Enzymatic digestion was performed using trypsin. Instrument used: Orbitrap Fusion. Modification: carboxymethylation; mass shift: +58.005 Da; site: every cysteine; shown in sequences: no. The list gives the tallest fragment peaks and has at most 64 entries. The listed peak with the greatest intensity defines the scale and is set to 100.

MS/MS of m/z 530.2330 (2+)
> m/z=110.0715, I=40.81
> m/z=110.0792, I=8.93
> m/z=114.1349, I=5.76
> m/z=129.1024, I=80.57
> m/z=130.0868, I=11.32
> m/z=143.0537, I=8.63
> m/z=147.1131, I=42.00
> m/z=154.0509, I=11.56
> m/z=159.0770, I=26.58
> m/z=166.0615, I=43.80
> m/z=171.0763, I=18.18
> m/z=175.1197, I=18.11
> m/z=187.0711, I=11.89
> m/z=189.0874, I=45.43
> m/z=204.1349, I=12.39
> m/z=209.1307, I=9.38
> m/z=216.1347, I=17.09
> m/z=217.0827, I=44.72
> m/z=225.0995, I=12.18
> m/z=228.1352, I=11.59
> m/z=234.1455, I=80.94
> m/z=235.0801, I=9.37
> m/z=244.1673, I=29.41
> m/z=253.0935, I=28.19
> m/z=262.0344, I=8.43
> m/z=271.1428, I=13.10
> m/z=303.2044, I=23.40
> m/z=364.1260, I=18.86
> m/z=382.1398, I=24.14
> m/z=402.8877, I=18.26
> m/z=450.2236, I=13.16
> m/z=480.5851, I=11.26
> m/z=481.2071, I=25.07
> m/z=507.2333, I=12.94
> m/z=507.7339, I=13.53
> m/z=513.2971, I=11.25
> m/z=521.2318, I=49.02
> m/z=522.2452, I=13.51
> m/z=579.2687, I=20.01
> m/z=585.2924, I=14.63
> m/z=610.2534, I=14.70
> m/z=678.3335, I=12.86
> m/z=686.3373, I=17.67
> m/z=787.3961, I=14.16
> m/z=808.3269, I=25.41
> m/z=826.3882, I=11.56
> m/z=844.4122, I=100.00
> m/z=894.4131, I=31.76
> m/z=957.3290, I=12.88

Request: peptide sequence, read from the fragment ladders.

From precursor m/z 530.2330 and charge 2+, the neutral mass comes to 1058.451 Da.

Series: y; read from: C-terminus; start: water plus a proton (19.018):
y1 147.1131: +128.0953 = K
y2 234.1455: +87.0324 = S
y4 450.2236: +216.0781 = maybe D + T, or E + S; order not shown
y5 579.2687: +129.0451 = E
y6 678.3335: +99.0648 = V
y8 894.4131: +216.0796 = maybe D + T, or E + S; order not shown
Taking the last y ion from MH+ leaves 165.05 = H with the terminal +27.99

The b-ion series, read from the N-terminus, with a start of 1.007 (one proton):
b1 166.0615: +165.0542 = H with the terminal +27.99
b2 253.0935: +87.0320 = S
b3 382.1398: +129.0463 = E
b4 481.2071: +99.0673 = V
b5 610.2534: +129.0463 = E

From these steps alone: [Formyl]-HSEVE(216.0781 Da)SK.

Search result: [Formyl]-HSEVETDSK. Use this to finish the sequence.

TD accounts for the 216.0781 gap (calc. 216.075).
The whole peptide comes to 1058.452 Da, against 1058.451 measured.

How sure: 90%
Peaks accounted for:
H immonium	110.0715
y1-H2O+	129.1024
y1-NH3+	130.0868
y1+	147.1131
b1+	166.0615
int SE-CO	189.0874
y2-H2O+	216.1347
int SE	217.0827
a2+	225.0995
y2+	234.1455
b2-H2O+	235.0801
b2+	253.0935
b3-H2O+	364.1260
b3+	382.1398
y4+	450.2236
b4+	481.2071
p-H2O++	521.2318
y5+	579.2687
b5+	610.2534
y6+	678.3335
b7-H2O+	808.3269
y8+	894.4131